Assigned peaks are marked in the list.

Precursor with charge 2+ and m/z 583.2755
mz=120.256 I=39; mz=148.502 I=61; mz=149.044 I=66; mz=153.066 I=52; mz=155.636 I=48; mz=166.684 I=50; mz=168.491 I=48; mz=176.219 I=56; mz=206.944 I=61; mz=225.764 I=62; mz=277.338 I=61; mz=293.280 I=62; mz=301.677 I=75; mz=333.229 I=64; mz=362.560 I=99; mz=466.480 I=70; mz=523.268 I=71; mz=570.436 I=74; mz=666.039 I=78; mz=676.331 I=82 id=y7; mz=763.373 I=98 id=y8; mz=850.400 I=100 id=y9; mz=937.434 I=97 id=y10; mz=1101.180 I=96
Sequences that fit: {"LDSSSGVNGSSR": "fairly confident"}
Modified residues: none | Theoretical neutral mass: 1164.5371 Da | Precursor mass error: -0.6 ppm | Explained intensity: 23% | Cleavages seen: 4 of 11 | From protein: Histone acetyltransferase GCN5 (HAG1, Q9AR19) | Residues: 127-138 | Species: Arabidopsis thaliana | Precursor neutral mass: 1164.536 Da | Residues the ladder does not order: L1-D2, G6-R12

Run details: Taxon: Arabidopsis thaliana. Conditions of this sample: strain: Col-0; extract: anti-YFP co-immunoprecipitate. Digestion was done with trypsin. Data acquired on Q Exactive. Fragment peaks have been charge-reduced to 1+ wherever their charge could be determined.